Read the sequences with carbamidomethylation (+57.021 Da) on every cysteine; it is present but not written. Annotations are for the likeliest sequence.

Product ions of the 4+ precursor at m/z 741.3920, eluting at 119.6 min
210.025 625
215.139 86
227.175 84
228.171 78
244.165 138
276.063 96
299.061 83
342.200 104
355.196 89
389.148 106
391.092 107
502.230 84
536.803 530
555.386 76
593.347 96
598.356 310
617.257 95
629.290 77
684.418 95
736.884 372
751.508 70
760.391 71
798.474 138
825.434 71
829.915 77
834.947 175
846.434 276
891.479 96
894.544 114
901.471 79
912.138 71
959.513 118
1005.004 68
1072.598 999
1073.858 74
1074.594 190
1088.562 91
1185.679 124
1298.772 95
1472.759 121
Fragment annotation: {"y10": 1072.598, "y10++": 536.803, "y11 +I": 1185.679, "y11++": 593.347, "y12 +L": 1298.772, "y16++": 901.471, "b23+++": 825.434, "y15-H2O++": 834.947, "precursor-H2O++++": 736.884, "int(DIL)": 342.200, "int(CDI)": 389.148, "int(DCD)": 391.092, "int(CDIL)": 502.230}
Putative peptide: AKVYEGSILEADCDILIPAASEKQLTK [tentative]

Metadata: Species in the dataset: Homo sapiens and Mus musculus. Protease used: trypsin. The instrument in this experiment was Q Exactive.